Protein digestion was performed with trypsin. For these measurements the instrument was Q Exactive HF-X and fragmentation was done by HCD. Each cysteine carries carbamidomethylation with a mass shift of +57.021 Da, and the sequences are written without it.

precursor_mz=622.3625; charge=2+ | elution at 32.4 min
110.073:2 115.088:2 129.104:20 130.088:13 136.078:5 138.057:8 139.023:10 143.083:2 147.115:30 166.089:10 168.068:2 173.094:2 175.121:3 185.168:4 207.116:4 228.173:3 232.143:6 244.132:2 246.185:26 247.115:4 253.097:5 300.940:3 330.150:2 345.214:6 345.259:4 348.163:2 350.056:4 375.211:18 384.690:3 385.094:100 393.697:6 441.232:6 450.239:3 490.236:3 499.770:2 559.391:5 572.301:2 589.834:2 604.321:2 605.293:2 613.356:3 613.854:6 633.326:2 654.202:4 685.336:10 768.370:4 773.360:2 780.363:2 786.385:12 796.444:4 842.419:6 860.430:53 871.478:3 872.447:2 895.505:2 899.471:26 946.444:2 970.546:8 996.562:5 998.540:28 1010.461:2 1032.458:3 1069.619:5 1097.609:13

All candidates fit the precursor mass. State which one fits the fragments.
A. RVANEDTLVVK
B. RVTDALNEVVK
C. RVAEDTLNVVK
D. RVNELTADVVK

Answer: A

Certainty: confident
Peaks accounted for:
  147.115 y1
  998.540 b9
  246.185 y2
  899.471 b8
  129.104 y1-H2O
  130.088 y1-NH3
  1097.609 b10
  786.385 b7
  685.336 b6
  970.546 a9
  441.232 b8-H2O²⁺
  613.854 precursor-NH3²⁺
  393.697 b7²⁺
  559.391 y5
  1069.619 a10
  768.370 b7-H2O
  450.239 b8²⁺
  384.690 b7-H2O²⁺
  228.173 y2-H2O
  871.478 a8
  613.356 precursor-H2O²⁺
  499.770 b9²⁺